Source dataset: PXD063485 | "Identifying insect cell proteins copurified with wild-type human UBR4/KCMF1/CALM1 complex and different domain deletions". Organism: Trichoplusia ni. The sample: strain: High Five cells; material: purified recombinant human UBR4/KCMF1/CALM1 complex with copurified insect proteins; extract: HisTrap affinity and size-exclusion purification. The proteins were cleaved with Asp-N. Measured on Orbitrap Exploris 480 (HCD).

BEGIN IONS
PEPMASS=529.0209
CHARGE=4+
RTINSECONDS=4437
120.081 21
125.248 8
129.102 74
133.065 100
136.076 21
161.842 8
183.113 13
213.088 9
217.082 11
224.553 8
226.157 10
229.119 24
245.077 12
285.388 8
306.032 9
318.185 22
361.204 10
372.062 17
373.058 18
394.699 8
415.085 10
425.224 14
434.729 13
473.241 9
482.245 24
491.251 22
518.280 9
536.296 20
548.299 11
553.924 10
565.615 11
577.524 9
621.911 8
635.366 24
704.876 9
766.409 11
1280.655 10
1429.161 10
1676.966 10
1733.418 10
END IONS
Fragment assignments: 635.366 [b5], 482.245 [b8-H2O^2], 229.119 [y2-H2O], 491.251 [b8^2], 318.185 [b5^2], 536.296 [b4], 425.224 [b7-H2O^2], 766.409 [b6], 1280.655 [b11], 704.876 [b12^2], 518.280 [b4-H2O]
Candidate: ELRHVMTNLGEKLTDEEV
Certainty: 90%
Also possible: none close
Chemical formula: C89H149N25O32S; Precursor error: +1.1 ppm; Share of listed intensity explained: 28%; Protein: Calmodulin isoform X1 (LOC113505800, A0A7E5WVW2); Measured neutral mass: 2112.054 Da